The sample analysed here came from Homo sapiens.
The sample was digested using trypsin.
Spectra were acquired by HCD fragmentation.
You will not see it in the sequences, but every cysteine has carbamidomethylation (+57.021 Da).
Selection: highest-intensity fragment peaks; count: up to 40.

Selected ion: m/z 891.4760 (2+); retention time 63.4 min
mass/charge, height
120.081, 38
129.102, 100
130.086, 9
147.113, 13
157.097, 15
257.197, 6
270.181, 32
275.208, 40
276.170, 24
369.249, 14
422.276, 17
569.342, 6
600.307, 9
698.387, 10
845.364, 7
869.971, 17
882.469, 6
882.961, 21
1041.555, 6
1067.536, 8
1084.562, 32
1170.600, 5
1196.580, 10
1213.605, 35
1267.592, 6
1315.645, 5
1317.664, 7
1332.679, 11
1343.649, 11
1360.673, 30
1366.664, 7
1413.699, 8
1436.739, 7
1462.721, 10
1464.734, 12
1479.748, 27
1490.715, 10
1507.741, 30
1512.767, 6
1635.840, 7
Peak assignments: a1 = 129.10 | y2 = 275.21 | Imm-F = 120.08 | b10 = 1213.61 | b2 = 270.18 | b9 = 1084.56 | b11 = 1360.67 | b12 = 1507.74 | a12 = 1479.75 | int. FK = 276.17 | prec-17^2 = 882.96 | y3 = 422.28 | b1 = 157.10 | b3 = 369.25 | y1 = 147.11 | a11 = 1332.68 | b11-17 = 1343.65 | y5 = 698.39 | b12-17 = 1490.72 | b10-17 = 1196.58 | y9^2 = 600.31 | y1-17 = 130.09 | y11 = 1413.70 | b9-17 = 1067.54 | b13 = 1635.84 | y2-18 = 257.20 | prec-18^2 = 882.47 | y4 = 569.34 | y12 = 1512.77
Candidate: [Carbamyl]-LLVVDRETDEFFKK
Confidence: secure, 99%
Monoisotopic mass: 1780.9360 Da; Precursor error: +0.8 ppm; Precursor neutral mass: 1780.937 Da